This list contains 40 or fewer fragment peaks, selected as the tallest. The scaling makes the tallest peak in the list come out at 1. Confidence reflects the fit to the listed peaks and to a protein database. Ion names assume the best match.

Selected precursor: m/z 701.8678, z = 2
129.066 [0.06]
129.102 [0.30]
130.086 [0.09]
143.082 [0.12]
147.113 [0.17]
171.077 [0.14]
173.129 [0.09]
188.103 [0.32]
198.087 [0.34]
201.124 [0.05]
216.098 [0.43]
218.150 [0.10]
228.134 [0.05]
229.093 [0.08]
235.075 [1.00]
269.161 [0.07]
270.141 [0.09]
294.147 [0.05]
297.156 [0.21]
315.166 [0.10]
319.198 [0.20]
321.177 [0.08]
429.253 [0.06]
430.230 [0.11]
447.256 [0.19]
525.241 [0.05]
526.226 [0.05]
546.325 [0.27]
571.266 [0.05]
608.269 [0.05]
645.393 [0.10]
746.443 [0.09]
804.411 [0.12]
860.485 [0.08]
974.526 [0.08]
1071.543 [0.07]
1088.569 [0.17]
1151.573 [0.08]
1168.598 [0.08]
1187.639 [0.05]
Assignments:
147.113	y1 +K
218.150	y2 +A
319.198	y3 +T
447.256	y4 +Q
546.325	y5 +V
645.393	y6 +V
746.443	y7 +T
860.485	y8 +N
974.526	y9 +N
1088.569	y10 +N
1187.639	y11 +V
216.098	b2 +NT
315.166	b3 +V
129.102	y1-H2O
130.086	y1-NH3
201.124	y2-NH3
430.230	y4-NH3
1071.543	y10-NH3
198.087	b2-H2O
297.156	b3-H2O
525.241	b5-H2O
526.226	b5-NH3
188.103	a2
228.134	int VQ
229.093	int NN
Candidate sequences: {"NTVNNNTVVQTAK": "99%"}
Modifications: none
Elemental formula: C57H99N19O22
Precursor mass error: -0.1 ppm
Cleavages seen: 11 of 12
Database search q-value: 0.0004
Precursor neutral mass: 1401.721 Da
Order not fixed by the main ion series: N1-T2

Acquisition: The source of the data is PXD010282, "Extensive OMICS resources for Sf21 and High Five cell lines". The study covers Spodoptera frugiperda and Trichoplusia ni. Sample conditions: strain: Sf21; material: cells; extract: tryptic peptides, high pH reversed-phase prefractionated; method: MaxQuant Andromeda peak list, HCD FTMS. The digestion used trypsin. The software merged each recognised isotope cluster into one peak at charge 1.